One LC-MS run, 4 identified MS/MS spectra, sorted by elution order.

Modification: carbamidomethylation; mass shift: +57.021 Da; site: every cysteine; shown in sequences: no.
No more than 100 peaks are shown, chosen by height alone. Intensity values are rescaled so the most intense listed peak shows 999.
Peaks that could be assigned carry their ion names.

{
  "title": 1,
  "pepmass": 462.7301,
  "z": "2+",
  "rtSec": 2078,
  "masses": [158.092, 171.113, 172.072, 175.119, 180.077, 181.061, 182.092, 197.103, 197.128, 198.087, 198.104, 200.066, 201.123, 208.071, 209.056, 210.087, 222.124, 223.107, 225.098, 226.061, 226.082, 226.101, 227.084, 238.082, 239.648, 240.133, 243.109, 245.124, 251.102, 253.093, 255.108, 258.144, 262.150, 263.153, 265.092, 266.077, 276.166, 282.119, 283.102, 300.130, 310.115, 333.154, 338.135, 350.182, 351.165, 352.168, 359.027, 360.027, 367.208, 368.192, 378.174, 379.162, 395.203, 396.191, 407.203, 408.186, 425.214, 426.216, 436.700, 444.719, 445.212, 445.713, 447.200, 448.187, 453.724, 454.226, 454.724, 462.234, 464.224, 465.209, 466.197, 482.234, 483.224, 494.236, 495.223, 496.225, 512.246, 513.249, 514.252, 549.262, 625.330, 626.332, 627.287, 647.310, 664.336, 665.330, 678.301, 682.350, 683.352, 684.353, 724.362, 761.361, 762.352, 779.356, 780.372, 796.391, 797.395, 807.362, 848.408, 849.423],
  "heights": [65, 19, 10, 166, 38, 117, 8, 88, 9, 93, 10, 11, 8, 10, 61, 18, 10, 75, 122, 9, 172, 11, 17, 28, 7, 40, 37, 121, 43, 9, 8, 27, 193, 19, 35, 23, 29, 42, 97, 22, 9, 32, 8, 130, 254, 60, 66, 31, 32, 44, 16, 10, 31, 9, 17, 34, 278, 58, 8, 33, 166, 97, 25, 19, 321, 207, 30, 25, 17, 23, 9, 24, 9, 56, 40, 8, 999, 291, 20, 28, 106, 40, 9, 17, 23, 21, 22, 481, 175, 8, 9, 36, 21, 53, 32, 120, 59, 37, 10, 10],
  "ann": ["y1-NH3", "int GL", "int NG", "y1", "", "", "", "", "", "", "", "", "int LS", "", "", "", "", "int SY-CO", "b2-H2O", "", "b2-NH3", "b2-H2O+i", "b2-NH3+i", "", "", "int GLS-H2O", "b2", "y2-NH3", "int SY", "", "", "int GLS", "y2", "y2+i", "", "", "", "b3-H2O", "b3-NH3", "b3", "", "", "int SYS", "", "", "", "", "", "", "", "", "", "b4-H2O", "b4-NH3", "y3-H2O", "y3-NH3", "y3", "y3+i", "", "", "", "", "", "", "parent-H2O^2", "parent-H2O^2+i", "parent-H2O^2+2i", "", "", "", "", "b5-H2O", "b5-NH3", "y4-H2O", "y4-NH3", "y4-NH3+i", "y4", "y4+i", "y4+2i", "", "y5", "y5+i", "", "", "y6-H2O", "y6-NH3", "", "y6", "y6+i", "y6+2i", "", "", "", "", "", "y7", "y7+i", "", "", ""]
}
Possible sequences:
1. QNGLSYSR (confident, 99%)

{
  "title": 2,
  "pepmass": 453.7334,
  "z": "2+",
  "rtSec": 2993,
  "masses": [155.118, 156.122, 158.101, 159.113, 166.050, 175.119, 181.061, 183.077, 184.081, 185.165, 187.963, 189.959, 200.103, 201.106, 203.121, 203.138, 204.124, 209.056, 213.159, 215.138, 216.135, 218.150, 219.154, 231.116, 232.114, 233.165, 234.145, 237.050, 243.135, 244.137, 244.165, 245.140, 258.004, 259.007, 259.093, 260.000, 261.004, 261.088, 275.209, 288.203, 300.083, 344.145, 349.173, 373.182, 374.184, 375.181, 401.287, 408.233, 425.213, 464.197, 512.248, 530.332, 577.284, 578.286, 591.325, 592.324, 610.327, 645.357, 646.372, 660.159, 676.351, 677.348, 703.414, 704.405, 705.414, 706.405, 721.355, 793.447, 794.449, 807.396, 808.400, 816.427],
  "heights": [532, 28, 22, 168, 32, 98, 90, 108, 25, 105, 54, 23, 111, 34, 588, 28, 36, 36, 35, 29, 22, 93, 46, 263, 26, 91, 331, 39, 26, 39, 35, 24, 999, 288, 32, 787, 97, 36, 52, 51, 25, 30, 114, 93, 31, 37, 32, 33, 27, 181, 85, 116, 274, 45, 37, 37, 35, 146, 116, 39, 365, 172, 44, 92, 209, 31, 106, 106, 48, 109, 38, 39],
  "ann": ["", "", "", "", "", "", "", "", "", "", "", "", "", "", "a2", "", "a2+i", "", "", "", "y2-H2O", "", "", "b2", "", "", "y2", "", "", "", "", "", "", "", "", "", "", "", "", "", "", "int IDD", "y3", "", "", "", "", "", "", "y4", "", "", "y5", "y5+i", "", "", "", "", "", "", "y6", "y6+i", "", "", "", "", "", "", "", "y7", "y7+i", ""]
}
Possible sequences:
1. VMVIDDSK (confident, 99%)

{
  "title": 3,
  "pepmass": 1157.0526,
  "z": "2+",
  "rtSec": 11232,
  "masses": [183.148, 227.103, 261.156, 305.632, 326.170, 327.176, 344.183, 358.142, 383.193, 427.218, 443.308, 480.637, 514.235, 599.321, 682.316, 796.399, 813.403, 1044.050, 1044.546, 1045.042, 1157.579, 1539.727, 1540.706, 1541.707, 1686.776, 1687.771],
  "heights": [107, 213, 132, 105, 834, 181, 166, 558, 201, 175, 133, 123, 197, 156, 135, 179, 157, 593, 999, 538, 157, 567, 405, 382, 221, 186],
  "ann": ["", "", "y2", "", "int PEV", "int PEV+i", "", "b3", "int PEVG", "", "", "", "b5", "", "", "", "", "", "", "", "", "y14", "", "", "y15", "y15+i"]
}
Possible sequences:
1. MPEVGIFPAYEANAFATGWNK (fairly confident, 90%)

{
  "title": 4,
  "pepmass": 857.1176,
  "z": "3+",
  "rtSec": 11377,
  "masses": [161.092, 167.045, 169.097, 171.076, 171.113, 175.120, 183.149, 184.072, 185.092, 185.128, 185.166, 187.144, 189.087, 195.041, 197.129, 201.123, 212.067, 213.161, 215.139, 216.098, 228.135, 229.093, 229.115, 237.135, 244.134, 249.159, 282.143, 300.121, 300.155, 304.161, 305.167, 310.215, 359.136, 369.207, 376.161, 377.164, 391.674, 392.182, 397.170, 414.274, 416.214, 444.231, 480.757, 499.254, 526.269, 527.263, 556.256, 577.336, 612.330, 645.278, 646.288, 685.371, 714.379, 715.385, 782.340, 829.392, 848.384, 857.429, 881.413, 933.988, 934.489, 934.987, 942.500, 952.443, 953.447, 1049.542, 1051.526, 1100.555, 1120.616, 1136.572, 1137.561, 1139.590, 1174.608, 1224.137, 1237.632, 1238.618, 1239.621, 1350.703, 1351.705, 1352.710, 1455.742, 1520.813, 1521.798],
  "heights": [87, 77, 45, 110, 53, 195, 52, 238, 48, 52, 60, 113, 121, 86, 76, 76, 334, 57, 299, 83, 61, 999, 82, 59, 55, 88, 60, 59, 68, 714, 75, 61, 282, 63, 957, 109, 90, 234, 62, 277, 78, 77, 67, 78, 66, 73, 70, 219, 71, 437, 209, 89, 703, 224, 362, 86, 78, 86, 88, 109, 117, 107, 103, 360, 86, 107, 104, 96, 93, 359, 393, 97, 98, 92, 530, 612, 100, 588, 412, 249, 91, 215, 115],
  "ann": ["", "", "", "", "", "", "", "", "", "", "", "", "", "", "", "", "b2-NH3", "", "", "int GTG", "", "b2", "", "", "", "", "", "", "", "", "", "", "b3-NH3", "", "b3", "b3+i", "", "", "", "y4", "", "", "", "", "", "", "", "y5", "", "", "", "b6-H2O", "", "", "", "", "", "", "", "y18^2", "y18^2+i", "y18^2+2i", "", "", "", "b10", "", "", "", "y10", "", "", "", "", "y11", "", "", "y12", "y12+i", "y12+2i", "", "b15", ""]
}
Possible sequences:
1. NNFLTLTSGTGILTSTFSHYGPIK (fairly confident, 90%)

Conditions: Sample origin: Pseudomonas aeruginosa PAO1. Digest: trypsin. MS instrument: Q Exactive.